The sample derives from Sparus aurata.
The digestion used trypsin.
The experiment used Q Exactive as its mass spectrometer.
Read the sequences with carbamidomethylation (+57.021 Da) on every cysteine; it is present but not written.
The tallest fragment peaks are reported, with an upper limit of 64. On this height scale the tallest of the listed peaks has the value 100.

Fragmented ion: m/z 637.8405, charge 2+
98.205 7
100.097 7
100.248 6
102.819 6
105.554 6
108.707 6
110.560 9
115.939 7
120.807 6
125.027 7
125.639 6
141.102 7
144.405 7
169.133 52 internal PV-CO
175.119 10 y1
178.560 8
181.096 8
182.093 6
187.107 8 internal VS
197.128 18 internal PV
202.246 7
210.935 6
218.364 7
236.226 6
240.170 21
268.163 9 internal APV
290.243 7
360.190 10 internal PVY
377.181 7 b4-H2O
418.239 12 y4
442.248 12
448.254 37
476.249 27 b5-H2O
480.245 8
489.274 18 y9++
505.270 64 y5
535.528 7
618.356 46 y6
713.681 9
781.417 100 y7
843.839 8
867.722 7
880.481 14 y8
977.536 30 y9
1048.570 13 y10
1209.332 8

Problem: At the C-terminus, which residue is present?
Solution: Arginine, symbol R.

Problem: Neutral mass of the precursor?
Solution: 1273.666 Da, i.e. (m/z − 1.00728) × 2.

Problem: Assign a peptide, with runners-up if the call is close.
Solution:
#1 EPAPVYLSGVSR, almost certain, 99%